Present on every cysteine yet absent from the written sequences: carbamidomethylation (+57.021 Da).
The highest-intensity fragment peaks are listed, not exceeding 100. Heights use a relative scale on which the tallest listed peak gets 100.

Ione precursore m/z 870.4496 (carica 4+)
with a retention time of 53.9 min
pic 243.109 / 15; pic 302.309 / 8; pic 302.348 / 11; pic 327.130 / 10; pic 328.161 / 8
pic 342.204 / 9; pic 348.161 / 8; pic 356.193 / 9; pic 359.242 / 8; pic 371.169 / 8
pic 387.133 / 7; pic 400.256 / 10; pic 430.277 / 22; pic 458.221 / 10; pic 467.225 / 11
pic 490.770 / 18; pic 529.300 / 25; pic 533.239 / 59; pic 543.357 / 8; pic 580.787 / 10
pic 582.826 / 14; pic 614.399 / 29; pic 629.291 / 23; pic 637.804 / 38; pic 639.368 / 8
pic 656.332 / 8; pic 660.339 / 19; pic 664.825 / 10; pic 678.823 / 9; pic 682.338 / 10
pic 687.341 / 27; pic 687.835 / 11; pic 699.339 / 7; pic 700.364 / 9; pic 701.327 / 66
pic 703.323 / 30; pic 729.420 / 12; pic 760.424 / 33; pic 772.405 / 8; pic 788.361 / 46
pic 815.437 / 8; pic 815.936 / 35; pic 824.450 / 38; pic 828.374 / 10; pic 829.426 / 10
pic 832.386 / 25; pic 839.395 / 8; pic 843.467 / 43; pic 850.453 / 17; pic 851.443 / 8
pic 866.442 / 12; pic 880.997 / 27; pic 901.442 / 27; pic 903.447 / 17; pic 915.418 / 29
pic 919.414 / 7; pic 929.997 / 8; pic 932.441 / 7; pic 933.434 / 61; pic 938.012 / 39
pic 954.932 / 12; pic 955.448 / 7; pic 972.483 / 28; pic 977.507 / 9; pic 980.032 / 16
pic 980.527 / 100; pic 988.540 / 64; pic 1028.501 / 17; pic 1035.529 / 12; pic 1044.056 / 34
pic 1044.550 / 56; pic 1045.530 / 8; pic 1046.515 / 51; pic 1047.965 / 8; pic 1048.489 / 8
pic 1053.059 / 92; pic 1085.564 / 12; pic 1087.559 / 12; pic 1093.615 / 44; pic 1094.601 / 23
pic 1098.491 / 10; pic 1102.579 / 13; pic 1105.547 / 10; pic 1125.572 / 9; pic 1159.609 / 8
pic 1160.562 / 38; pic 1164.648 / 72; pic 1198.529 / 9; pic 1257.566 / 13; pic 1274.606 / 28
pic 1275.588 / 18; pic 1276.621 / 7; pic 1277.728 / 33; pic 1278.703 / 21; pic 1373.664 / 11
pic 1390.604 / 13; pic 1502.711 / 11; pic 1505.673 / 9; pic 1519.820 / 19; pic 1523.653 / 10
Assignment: KSLAEMGDTLNNVETNLQNQIAIHNDAIAALR at M+1 [fairly high]
Elemental formula: C146H245N45O51S
Calculated mass: 3476.7682 Da
Matched intensity: 67%
Cleavages seen: 24 of 31
Measured neutral mass: 3477.769 Da (M+1 peak)
Fragment annotation: 359.242 is y3 +ALR, 430.277 is y4 +A, 543.357 is y5 +I, 614.399 is y6 +A, 729.420 is y7 +D, 843.467 is y8 +N, 980.527 is y9 +H, 490.770 is y9^2, 1093.615 is y10 +I, 1164.648 is y11 +A, 582.826 is y11^2, 1277.728 is y12 +I, 639.368 is y12^2, 1519.820 is y14 +NQ, 760.424 is y14^2, 824.450 is y15^2 +Q, 880.997 is y16^2 +L, 938.012 is y17^2 +N, 988.540 is y18^2 +T, 1053.059 is y19^2 +E, 1102.579 is y20^2 +V, 1159.609 is y21^2 +N, 400.256 is b4, 529.300 is b5 +E, 660.339 is b6 +M, 832.386 is b8 +GD, 933.434 is b9 +T, 467.225 is b9^2, 1046.515 is b10 +L, 1160.562 is b11 +N, 580.787 is b11^2, 1274.606 is b12 +N, 637.804 is b12^2, 1373.664 is b13 +V, 687.341 is b13^2, 1502.711 is b14 +E, 815.437 is y15-H2O^2, 815.936 is y15-NH3^2, 980.032 is y18-NH3^2, 1044.056 is y19-H2O^2, 1044.550 is y19-NH3^2, 699.339 is b7-H2O, 915.418 is b9-H2O, 458.221 is b9-H2O^2, 1028.501 is b10-H2O, 1257.566 is b12-NH3, 629.291 is b12-NH3^2, 678.823 is b13-NH3^2, 243.109 is internal QN, 328.161 is internal NNV, 356.193 is internal NLQ, 371.169 is internal QNQ

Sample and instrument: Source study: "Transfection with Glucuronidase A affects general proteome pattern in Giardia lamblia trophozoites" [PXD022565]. The specimen is from Giardia duodenalis assemblage B. Conditions of this sample: strain: WBC6; material: trophozoites; genotype: wild type (untransfected); medium: modified TYI-S-33. The protein sample was treated with trypsin for digestion. The instrument in this experiment was Q Exactive HF; ions were fragmented by HCD.